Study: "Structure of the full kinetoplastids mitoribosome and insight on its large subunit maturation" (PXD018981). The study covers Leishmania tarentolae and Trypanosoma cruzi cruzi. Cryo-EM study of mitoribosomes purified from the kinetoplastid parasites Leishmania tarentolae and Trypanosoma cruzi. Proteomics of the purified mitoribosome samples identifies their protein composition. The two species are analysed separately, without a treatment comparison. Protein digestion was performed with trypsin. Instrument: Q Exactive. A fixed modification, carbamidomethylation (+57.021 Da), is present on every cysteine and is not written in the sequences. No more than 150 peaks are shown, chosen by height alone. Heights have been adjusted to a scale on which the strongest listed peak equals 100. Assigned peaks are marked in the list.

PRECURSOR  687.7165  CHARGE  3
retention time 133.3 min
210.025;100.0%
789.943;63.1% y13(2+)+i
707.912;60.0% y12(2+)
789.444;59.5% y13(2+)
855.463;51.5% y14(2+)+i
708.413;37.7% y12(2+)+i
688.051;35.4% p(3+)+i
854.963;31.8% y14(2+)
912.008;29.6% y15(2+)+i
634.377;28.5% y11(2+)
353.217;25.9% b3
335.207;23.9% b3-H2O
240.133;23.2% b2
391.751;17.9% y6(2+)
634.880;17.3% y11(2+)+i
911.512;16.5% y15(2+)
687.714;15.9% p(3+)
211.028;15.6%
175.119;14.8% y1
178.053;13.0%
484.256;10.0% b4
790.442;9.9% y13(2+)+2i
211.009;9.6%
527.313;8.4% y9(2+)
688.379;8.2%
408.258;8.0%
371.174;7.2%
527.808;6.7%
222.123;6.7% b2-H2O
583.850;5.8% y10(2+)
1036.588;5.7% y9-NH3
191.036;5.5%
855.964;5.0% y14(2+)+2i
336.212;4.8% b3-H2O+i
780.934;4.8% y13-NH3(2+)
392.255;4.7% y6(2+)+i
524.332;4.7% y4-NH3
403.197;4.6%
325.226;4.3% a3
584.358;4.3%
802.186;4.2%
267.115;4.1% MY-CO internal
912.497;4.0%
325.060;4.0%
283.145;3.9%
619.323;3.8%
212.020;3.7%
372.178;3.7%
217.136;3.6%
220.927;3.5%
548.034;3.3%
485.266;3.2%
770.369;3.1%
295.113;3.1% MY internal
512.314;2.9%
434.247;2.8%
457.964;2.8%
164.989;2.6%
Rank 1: [-17.0265]-QKLMYFTLGVDQLPLRR (prob. 99%)
PTMs: cyclisation to pyroglutamate on the N-terminus
Molecular formula: C95H153N25O24S
Cleavages seen: 9 of 16
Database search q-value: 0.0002
Precursor neutral mass: 2060.128 Da